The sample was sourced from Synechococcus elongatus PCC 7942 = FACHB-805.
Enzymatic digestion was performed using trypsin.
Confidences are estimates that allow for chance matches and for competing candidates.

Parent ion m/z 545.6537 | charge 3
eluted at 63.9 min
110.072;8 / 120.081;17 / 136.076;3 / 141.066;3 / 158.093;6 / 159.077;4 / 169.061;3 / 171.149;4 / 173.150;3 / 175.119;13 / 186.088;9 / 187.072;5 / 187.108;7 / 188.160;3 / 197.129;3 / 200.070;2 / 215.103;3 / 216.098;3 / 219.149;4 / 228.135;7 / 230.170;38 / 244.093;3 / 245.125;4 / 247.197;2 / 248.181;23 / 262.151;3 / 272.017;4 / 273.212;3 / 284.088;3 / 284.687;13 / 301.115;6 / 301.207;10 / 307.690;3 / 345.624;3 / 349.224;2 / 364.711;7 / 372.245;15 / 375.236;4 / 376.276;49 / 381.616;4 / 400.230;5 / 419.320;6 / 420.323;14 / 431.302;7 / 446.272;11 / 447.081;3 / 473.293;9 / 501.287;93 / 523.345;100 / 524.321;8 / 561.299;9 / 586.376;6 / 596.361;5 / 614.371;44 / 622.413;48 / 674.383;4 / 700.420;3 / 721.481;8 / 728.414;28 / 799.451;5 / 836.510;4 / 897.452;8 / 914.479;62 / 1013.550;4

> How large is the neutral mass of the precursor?
M = (m/z − 1.00728) × 3 = 1633.939 Da.

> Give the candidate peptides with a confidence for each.
[TMT6plex]-AAEINADVVFK[TMT6plex], probability 99%

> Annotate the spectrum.
376.276 y1
523.345 y2
622.413 y3
721.481 y4
836.510 y5
301.207 b1
372.245 b2
501.287 b3
614.371 b4
728.414 b5
799.451 b6
914.479 b7
1013.550 b8
596.361 b4-H2O
897.452 b7-NH3
273.212 a1
473.293 a3
586.376 a4
700.420 a5
158.093 int. NA-CO
159.077 int. AD-CO
186.088 int. NA
187.072 int. AD
187.108 int. DV-CO
215.103 int. DV
228.135 int. IN
301.115 int. NAD
120.081 Imm-F
230.170 cleaved tag